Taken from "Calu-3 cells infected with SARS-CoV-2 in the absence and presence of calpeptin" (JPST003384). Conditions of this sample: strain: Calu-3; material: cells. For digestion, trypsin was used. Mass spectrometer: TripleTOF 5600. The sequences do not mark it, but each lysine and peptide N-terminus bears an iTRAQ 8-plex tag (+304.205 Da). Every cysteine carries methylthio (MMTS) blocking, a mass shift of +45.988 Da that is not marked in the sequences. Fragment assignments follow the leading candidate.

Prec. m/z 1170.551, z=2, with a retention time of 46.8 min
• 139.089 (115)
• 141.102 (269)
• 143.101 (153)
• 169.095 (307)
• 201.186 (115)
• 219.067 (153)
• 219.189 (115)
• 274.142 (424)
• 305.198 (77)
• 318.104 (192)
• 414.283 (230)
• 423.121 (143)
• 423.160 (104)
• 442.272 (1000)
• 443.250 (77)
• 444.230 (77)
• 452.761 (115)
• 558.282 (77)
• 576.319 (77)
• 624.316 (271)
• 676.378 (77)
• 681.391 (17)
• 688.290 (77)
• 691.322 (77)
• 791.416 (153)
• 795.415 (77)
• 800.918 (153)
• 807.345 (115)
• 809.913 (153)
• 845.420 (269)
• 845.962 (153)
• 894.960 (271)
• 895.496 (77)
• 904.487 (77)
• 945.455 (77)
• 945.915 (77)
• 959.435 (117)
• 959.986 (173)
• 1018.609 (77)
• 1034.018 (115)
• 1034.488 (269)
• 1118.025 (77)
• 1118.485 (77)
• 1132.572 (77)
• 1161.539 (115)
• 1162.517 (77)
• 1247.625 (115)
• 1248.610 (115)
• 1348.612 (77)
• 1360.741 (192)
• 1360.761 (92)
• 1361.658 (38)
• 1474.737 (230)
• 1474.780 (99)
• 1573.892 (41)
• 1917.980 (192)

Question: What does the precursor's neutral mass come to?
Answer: 2339.087 Da. Working: subtract the proton mass 1.00728 from the m/z, then multiply by 2.

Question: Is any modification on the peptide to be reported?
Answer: No, there is none to report.

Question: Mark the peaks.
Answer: 274.142 y(3) +PAS, 442.272 b(1) +H, 676.378 b(3) +PH, 791.416 b(4) +D, 904.487 b(5) +I, 1247.625 b(8) +IDD, 1360.741 b(9) +I, 1474.780 b(10) +N, 809.913 b(12)²⁺ +SG, 845.420 b(13)²⁺ +A, 894.960 b(14)²⁺ +V, 1917.980 b(15) +E, 1118.025 b(18)²⁺ +CPA, 800.918 b(12)-H2O²⁺, 414.283 a(1), 1161.539 precursor-H2O²⁺

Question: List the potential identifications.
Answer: HPHDIIDDINSGAVECPAS
Confidence in the match: 99%

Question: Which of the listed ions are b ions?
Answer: b1, b3, b4, b5, b8, b9, b10, b12, b13, b14, b15 and b18.